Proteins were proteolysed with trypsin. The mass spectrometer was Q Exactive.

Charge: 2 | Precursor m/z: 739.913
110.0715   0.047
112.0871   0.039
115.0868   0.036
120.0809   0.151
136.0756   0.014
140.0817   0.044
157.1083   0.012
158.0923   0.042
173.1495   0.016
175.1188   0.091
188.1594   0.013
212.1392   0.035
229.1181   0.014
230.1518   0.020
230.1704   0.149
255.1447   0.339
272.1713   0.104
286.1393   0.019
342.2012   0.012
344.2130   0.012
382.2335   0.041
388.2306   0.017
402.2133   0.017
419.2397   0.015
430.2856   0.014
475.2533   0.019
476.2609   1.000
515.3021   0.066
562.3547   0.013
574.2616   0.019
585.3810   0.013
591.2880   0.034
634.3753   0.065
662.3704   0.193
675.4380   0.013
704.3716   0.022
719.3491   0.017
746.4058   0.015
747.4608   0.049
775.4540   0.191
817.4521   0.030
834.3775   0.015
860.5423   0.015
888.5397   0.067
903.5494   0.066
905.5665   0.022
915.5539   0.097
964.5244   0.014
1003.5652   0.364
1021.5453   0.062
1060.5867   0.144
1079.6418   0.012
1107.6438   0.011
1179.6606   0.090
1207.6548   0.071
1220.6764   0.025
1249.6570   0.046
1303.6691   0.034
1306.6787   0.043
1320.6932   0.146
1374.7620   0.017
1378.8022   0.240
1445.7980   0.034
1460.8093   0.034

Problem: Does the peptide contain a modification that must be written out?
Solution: Yes, the peptide is modified: a TMT 6/10/11-plex tag on the N-terminus and succinylation on K1.

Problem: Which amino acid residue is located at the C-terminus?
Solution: Arginine (R)

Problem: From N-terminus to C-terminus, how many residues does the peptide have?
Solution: 10 residues in total.

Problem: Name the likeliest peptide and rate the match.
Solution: [+229.1629]-K[+100.0160]GFLLDGFPR (confidence 90%)

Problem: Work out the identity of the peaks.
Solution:
m/z 476.26: y(4)
m/z 1003.57: b(6)
m/z 255.14: y(2)-17
m/z 662.37: b(3)
m/z 775.45: b(4)
m/z 120.08: imm(F)
m/z 230.17: intact tag
m/z 1060.59: b(7)
m/z 272.17: y(2)
m/z 175.12: y(1)
m/z 1179.66: a(8)
m/z 1207.65: b(8)
m/z 888.54: b(5)
m/z 515.30: b(2)
m/z 634.38: a(3)
m/z 1021.55: y(9)
m/z 747.46: a(4)
m/z 158.09: y(1)-17
m/z 112.09: imm(R-17)
m/z 591.29: y(5)
m/z 817.45: y(7)
m/z 704.37: y(6)
m/z 286.14: internal LDG
m/z 574.26: y(5)-17
m/z 402.21: y(3)-17
m/z 419.24: y(3)
m/z 860.54: a(5)
m/z 964.52: y(8)
m/z 229.12: internal LD
m/z 430.29: a(1)
m/z 342.20: internal LLD
m/z 157.11: y(1)-18

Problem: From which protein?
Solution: Adenylate kinase (adk, P65201), residues 79 to 88.